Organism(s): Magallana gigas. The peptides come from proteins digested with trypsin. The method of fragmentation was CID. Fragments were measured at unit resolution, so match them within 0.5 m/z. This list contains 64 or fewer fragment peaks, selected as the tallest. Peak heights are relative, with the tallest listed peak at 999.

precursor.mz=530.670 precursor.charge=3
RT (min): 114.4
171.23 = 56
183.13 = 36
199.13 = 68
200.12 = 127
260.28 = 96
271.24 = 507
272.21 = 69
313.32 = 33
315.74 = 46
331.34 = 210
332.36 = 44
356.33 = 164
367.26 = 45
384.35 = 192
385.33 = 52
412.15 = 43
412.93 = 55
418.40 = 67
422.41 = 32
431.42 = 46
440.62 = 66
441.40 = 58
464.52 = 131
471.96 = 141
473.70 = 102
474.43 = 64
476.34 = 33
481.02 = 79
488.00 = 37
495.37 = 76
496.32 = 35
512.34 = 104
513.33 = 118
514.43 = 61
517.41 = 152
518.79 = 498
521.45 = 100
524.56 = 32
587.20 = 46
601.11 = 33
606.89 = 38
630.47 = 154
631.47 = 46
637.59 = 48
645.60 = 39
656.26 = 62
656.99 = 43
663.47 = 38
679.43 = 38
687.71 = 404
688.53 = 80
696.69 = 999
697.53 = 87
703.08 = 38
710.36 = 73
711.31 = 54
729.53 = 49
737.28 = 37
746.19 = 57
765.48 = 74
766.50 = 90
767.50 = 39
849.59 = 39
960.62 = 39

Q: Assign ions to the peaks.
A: 418.40 -> y(4), 517.41 -> y(5) +V, 630.47 -> y(6) +L, 729.53 -> y(7) +V, 464.52 -> y(9)(2+) +PT, 696.69 -> y(13)(2+), 746.19 -> y(14)(2+) +V, 199.13 -> b(2) +VV, 663.47 -> b(6), 960.62 -> b(9) +PTV, 481.02 -> b(9)(2+), 356.33 -> y(7)-H2O(2+), 687.71 -> y(13)-H2O(2+), 471.96 -> b(9)-H2O(2+), 171.23 -> a(2), 631.47 -> y(6)+i

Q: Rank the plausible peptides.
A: VVTLHIPTVLVTLGK 0.99

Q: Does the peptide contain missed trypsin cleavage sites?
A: No.

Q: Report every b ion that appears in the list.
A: b2, b6 and b9.

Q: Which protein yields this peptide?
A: Carbohydrate kinase PfkB domain-containing protein (CGI_10020585, K1S0B2), residues 489 to 503; it is shared, with other genes numbering 1.

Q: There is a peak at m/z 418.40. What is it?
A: m/z 418.40: y(4), the last 4 residues (TLGK), charge 1+.